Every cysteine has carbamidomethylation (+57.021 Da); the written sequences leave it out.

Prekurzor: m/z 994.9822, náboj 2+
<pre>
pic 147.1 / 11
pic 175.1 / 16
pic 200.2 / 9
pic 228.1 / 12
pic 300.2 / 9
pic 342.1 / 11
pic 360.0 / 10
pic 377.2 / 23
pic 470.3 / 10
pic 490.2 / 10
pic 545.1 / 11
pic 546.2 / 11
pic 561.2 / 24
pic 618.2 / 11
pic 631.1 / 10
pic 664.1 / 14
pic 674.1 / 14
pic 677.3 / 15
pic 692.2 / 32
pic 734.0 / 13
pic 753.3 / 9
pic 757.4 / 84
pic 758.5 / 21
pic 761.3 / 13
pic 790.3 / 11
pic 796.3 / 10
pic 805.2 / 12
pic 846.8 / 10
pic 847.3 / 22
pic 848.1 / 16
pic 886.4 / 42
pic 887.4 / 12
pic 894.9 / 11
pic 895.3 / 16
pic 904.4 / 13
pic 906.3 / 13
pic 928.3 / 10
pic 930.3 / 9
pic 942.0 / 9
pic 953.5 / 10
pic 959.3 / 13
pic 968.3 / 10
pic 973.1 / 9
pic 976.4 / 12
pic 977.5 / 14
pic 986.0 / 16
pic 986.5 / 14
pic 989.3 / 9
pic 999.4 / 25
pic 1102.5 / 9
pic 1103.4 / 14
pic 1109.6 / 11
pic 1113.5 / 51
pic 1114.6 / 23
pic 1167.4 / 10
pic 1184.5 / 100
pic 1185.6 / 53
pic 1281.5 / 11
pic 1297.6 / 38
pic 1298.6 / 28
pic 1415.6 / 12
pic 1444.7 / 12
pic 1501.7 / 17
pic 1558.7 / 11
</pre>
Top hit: DEDAGGFIANLEPVALSDR, secure
Molecular formula: C85H133N23O32
Monoisotopic mass: 1987.9487 Da
Explained intensity: 62%
Bonds covered: 14 of 18
From protein: Exosome complex component RRP4 (Exosc2, Q8VBV3)
Position in protein: 213-231
Organism: Mus musculus
Measured neutral mass: 1987.950 Da
Residues whose order the peaks leave open: D1-D3, P13-V14, S17-D18
Peak annotations: 175.1 y1, 360.0 b3, 377.2 y3, 490.2 y4, 545.1 b6, 561.2 y5, 664.1 a7, 674.1 b7-18, 692.2 b7, 757.4 y7, 758.5 y7 13C, 805.2 b8, 886.4 y8, 887.4 y8 13C, 986.0 prec-18^2+, 999.4 y9, 1103.4 b11, 1113.5 y10, 1114.6 y10 13C, 1184.5 y11, 1185.6 y11 13C, 1297.6 y12, 1298.6 y12 13C, 1444.7 y13, 1501.7 y14, 1558.7 y15

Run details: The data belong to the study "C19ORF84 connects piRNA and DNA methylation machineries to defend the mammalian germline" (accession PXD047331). This sample is of Mus musculus origin. Protease used: trypsin. MS instrument: Orbitrap Fusion Lumos | fragmentation: HCD. Low-resolution MS/MS; allow 0.5 m/z on fragment masses.